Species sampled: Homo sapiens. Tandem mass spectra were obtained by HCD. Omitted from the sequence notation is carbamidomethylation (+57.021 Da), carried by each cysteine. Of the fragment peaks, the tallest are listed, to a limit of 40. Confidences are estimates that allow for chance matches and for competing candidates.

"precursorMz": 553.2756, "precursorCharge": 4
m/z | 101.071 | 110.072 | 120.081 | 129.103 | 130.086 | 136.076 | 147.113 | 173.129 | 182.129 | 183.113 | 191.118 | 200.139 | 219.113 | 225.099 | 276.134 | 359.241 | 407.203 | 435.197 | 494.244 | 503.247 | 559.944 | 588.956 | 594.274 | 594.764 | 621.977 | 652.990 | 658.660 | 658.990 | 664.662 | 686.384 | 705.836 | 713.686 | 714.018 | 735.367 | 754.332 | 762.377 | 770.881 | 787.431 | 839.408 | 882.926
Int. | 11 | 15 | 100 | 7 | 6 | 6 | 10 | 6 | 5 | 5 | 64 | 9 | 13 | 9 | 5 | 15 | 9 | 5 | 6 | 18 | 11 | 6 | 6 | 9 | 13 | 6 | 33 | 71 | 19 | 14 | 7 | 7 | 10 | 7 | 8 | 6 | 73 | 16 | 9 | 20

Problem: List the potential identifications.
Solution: AFQVSHPCRQPDTPTELRA
Reliability: 0.99

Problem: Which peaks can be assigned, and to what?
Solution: 101.071 Q immonium, 110.072 H immonium, 120.081 F immonium, 191.118 a2, 219.113 b2, 225.099 internal-SH, 276.134 internal-FQ, 359.241 y3, 559.944 y14^3, 588.956 y15^3, 621.977 y16^3, 664.662 y17^3, 686.384 y6, 713.686 y18^3, 714.018 y18^3 13C, 754.332 internal-PCRQPD, 770.881 y13^2, 787.431 y7, 839.408 y14^2, 882.926 y15^2

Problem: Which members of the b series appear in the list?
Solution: b2.

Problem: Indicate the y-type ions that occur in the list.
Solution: y3, y6, y7, y13, y14, y15, y16, y17 and y18.

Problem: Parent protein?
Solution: Maleylacetoacetate isomerase (GSTZ1, O43708), residues 198 to 216.